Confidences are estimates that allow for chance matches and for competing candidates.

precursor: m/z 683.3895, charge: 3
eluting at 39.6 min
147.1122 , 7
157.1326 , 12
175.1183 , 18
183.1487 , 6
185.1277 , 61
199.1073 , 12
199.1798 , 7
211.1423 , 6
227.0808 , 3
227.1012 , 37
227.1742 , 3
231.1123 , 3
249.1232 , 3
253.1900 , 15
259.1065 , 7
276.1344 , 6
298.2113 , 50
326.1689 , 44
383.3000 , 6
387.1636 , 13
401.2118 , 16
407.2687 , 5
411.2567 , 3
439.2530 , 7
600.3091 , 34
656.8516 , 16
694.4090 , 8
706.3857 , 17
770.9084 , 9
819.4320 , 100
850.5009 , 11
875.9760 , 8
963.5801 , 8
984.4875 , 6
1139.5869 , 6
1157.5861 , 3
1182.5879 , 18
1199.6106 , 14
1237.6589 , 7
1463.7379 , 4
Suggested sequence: LALLPEVIPTPAFREPER (99%)
PTMs: none; Theoretical neutral mass: 2047.1466 Da; Error: +0.0 ppm; Matched intensity: 81%; From protein: Ubiquitin carboxyl-terminal hydrolase 7 (UBP7, P40453); Residues: 209-226; Protein's organism: Saccharomyces cerevisiae; Precursor neutral mass: 2047.147 Da; Order not shown by the fragments: L1-A2, P9-E15, P16-E17
Peak labels: 157.13 [a2]; 175.12 [y1]; 183.15 [internal LP-CO]; 185.13 [b2]; 199.11 [internal PT]; 199.18 [internal LL-CO]; 211.14 [internal LP]; 227.10 [internal PE]; 227.17 [internal LL]; 298.21 [b3]; 326.17 [internal PEV]; 401.21 [y3]; 411.26 [internal VIPT]; 439.25 [internal LPEV]; 600.31 [y10^2]; 656.85 [y11^2]; 706.39 [y12^2]; 770.91 [y13^2]; 819.43 [y14^2]; 875.98 [y15^2]; 984.49 [y8-NH3]; 1182.59 [y10-NH3]; 1199.61 [y10]

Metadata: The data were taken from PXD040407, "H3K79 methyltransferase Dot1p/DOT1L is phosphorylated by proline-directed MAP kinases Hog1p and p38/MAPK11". In terms of species, the sample is from Saccharomyces cerevisiae. Proteolysis was carried out with trypsin. Acquisition was done on Q Exactive HF.